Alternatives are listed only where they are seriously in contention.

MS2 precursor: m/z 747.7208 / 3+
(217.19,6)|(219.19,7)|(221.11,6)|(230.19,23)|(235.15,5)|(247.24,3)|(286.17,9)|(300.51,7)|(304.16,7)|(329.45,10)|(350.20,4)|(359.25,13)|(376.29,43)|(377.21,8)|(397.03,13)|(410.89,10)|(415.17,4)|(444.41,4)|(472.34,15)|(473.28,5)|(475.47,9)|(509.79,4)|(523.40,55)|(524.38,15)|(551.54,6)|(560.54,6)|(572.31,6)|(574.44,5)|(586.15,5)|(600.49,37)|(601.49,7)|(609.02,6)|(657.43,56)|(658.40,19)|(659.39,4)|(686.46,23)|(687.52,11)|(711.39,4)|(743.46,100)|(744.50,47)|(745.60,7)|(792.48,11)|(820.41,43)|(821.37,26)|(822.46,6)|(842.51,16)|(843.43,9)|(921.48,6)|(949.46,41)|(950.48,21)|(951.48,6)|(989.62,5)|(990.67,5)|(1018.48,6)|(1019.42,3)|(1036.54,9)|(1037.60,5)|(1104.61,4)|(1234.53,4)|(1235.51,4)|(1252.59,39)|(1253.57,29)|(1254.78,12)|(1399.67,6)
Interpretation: [+229.1629]-ELQGYESTDFVGYFK[+229.1629]
Posterior probability: 0.99
Modifications: a TMT 6/10/11-plex tag on the N-terminus and a TMT 6/10/11-plex tag on K15
Formula: C99[13C]8H155N19[15N]2O31
Precursor error: -0.1 ppm
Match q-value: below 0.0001
Protein: Scinderin (Scin, Q60604)
Location: 98-112
Taxon: Mus musculus
Peak annotations: 376.29 (y1) | 523.40 (y2) | 686.46 (y3) | 743.46 (y4) | 842.51 (y5) | 989.62 (y6) | 1104.61 (y7) | 711.39 (y10++) | 359.25 (b1) | 472.34 (b2) | 600.49 (b3) | 657.43 (b4) | 329.45 (b4++) | 820.41 (b5) | 410.89 (b5++) | 949.46 (b6) | 475.47 (b6++) | 1036.54 (b7) | 1252.59 (b9) | 1399.67 (b10) | 1018.48 (b7-H2O) | 509.79 (b7-H2O++) | 1234.53 (b9-H2O) | 444.41 (a2) | 572.31 (a3) | 792.48 (a5) | 921.48 (a6) | 377.21 (y1 isotope) | 473.28 (b2 isotope) | 524.38 (y2 isotope) | 601.49 (b3 isotope) | 658.40 (b4 isotope) | 687.52 (y3 isotope) | 744.50 (y4 isotope) | 843.43 (y5 isotope) | 950.48 (b6 isotope) | 1019.42 (b7-H2O isotope) | 1037.60 (b7 isotope) | 1235.51 (b9-H2O isotope) | 1253.57 (b9 isotope)

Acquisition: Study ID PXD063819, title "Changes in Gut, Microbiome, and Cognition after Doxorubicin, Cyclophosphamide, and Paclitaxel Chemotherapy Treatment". This one is from Mus musculus. Protein digestion was performed with trypsin. These spectra were measured on Orbitrap Eclipse. Fragment m/z values are accurate only to about 0.5.